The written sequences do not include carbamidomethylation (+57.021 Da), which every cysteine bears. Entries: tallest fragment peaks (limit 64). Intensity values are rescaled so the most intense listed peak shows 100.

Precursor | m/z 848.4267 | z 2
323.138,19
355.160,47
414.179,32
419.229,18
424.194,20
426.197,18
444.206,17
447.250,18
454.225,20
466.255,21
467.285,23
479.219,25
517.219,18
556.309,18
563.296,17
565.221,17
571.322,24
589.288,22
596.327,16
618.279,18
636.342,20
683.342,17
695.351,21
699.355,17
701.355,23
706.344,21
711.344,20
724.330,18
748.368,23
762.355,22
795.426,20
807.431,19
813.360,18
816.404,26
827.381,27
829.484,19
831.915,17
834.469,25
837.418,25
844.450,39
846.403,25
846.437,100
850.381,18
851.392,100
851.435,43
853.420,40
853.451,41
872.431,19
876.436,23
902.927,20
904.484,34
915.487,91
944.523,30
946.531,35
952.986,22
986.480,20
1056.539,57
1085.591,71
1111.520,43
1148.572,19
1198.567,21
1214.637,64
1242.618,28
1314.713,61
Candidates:
1. (+26)-EQAVWALGNVAGDSPR	0.40
Neutral mass: 1694.839 Da
Marked peaks:
  1056.539 y11
  355.160 b3
  1242.618 y12
  701.355 y7
  711.344 b6
  454.225 b4
  1148.572 b11-NH3
  683.342 y7-H2O

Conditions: Source species: Arabidopsis thaliana. Digestion was done with trypsin. What were the spectra measured on? maXis.